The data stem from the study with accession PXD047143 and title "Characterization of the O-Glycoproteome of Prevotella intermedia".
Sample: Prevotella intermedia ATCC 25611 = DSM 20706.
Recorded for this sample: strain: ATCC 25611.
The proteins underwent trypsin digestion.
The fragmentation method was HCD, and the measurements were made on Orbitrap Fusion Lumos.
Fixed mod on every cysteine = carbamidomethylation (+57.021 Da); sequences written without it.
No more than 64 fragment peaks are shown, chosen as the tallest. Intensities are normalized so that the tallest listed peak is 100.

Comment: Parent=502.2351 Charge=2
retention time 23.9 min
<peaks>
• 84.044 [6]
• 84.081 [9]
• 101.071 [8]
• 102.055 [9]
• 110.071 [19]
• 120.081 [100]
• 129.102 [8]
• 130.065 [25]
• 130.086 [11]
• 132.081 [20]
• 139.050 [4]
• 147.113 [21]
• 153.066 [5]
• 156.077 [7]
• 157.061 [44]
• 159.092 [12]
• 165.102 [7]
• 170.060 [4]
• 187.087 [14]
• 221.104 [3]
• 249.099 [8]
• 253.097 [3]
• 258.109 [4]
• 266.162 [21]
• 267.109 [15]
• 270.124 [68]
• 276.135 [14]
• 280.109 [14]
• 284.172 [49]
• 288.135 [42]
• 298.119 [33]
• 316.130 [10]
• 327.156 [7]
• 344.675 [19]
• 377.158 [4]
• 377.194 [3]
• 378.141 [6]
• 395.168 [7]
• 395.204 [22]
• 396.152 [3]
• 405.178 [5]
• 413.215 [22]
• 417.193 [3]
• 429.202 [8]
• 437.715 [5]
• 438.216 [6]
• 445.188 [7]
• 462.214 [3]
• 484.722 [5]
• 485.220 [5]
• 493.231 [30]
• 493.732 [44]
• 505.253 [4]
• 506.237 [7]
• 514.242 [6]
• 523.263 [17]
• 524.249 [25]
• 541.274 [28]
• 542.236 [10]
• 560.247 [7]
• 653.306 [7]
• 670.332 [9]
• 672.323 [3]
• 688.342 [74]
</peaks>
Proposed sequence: EWFQEHK, 99%
Mods: none | Monoisotopic mass: 1002.4559 Da | Error: -0.3 ppm | Backbone bonds with an ion: 6 of 6 | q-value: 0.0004 | Measured neutral mass: 1002.456 Da
Annotated peaks: 84.04 imm. E-H2O; 84.08 imm. K-NH3; 101.07 imm. Q; 102.06 a1; 110.07 imm. H; 120.08 imm. F; 129.10 y1-H2O; 130.09 y1-NH3; 147.11 y1; 159.09 imm. W; 249.10 internal EH-H2O; 258.11 internal QE; 266.16 y2-H2O; 267.11 internal EH; 276.14 internal FQ; 284.17 y2; 288.14 a2; 298.12 b2-H2O; 316.13 b2; 344.68 y5++; 377.16 internal QEH-H2O; 395.17 internal QEH; 395.20 y3-H2O; 405.18 internal FQE; 413.22 y3; 429.20 y6-NH3++; 437.72 y6++; 445.19 b3-H2O; 462.21 internal WFQ; 493.23 precursor-H2O++; 523.26 y4-H2O; 524.25 y4-NH3; 541.27 y4; 542.24 internal FQEH; 670.33 y5-H2O; 688.34 y5